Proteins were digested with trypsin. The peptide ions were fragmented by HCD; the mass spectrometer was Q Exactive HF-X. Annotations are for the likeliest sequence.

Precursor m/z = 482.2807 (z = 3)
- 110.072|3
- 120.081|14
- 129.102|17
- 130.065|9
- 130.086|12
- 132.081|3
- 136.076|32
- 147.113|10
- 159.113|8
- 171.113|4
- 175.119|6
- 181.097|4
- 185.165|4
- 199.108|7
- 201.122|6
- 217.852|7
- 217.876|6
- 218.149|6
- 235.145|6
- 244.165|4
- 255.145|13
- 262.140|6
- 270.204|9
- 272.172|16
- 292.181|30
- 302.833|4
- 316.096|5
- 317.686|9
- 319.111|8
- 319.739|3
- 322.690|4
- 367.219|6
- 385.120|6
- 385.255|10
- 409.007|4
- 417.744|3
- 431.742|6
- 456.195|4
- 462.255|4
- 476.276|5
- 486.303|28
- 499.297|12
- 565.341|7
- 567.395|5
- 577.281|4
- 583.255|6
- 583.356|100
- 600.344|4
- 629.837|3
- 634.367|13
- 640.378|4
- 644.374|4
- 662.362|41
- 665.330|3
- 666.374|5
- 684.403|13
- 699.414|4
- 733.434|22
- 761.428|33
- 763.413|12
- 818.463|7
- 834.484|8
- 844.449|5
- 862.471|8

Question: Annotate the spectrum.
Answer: y1 175.119, y2 272.172, y3 385.255, y4 486.303, y5 583.356, y5^2+ 292.181, y6 684.403, b5 499.297, b6 662.362, b7 761.428, b8 862.471, b8^2+ 431.742, y2-NH3 255.145, y4-NH3^2+ 235.145, y5-H2O 565.341, a6 634.367, a7 733.434, a8 834.484, p-H2O^3+ 476.276, int. TP-CO 171.113, int. TP-H2O 181.097, int. TP 199.108, int. VT 201.122, immonium Y 136.076

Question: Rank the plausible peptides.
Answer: GTRLAYVTPTIPR [very strong, 99%]